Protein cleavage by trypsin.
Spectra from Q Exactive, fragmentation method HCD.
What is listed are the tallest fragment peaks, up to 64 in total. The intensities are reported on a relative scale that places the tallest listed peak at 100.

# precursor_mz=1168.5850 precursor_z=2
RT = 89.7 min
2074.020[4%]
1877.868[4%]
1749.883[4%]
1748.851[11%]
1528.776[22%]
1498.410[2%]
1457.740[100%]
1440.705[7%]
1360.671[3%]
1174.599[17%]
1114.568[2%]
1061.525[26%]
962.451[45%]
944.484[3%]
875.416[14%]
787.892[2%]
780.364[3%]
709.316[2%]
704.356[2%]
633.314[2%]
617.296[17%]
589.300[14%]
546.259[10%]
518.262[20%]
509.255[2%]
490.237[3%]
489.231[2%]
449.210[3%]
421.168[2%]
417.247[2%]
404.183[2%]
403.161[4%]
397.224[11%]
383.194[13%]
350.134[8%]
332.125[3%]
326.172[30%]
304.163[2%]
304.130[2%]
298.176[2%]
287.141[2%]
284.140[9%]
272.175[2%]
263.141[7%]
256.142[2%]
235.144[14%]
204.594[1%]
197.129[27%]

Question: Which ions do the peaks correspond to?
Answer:
m/z 197.129: int VP
m/z 235.144: a2
m/z 256.142: int PW-28
m/z 263.141: b2
m/z 284.140: int PW
m/z 304.163: y2
m/z 326.172: int PVE
m/z 332.125: int EGY-18
m/z 350.134: int EGY
m/z 383.194: int PVEG
m/z 397.224: int PWL
m/z 417.247: y3
m/z 421.168: int EGYA
m/z 546.259: int PVEGY
m/z 617.296: int PVEGYA
m/z 633.314: y5
m/z 704.356: y6
m/z 875.416: y8
m/z 962.451: y9
m/z 1061.525: y10
m/z 1174.599: y11
m/z 1360.671: y12
m/z 1440.705: y13-17
m/z 1457.740: y13
m/z 1528.776: y14
m/z 1748.851: y16
m/z 1877.868: y17
m/z 2074.020: y19

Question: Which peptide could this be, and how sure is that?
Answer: YVPVEGYAPWLVSGNASELER (0.99)

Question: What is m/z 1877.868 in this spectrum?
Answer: Assignment for m/z 1877.868: y17, i.e. the last 17 residues (EGYAPWLVSGNASELER), charge 1+.